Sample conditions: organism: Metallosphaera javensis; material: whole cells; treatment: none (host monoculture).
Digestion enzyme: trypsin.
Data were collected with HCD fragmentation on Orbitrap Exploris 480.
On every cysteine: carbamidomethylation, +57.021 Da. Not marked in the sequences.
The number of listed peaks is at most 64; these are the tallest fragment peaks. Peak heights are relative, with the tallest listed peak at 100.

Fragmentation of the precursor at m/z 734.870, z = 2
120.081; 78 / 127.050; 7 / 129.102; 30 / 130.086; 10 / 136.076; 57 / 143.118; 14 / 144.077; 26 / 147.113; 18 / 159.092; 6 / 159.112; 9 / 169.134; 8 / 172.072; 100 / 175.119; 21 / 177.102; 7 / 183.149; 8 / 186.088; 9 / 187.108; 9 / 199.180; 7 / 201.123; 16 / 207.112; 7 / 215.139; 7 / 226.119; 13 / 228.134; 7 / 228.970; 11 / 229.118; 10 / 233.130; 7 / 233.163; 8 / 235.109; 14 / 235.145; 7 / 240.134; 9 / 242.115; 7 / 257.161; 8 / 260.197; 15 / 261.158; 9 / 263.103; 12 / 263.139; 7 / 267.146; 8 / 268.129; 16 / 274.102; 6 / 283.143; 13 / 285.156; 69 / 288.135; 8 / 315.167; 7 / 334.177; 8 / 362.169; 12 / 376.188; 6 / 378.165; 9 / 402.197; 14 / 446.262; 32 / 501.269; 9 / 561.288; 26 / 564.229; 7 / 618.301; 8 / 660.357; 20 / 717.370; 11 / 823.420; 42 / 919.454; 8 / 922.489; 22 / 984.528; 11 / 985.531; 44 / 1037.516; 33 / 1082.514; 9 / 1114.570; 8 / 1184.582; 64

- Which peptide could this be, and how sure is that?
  {"NGIFDVYVDGELK": 0.99}

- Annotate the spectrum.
  imm F 120.081, y1-H2O 129.102, y1-NH3 130.086, imm Y 136.076, a2 144.077, y1 147.113, b2 172.072, int IF-CO 233.163, int FD-CO 235.109, int VY-CO 235.145, a3 257.161, y2 260.197, int IF 261.158, int FD 263.103, int VY 263.139, b3-H2O 267.146, b3-NH3 268.129, b3 285.156, int FDV 362.169, int IFD 376.188, int DVY 378.165, y4 446.262, y5 561.288, y6 660.357, y7 823.420, y8 922.489, y9 1037.516, y10 1184.582

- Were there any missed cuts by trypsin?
  The peptide contains none.

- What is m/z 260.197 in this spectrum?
  You are looking at y2 at m/z 260.197, which corresponds to the last 2 residues (LK), charge 1+.

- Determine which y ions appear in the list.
  y1, y2, y4, y5, y6, y7, y8, y9 and y10.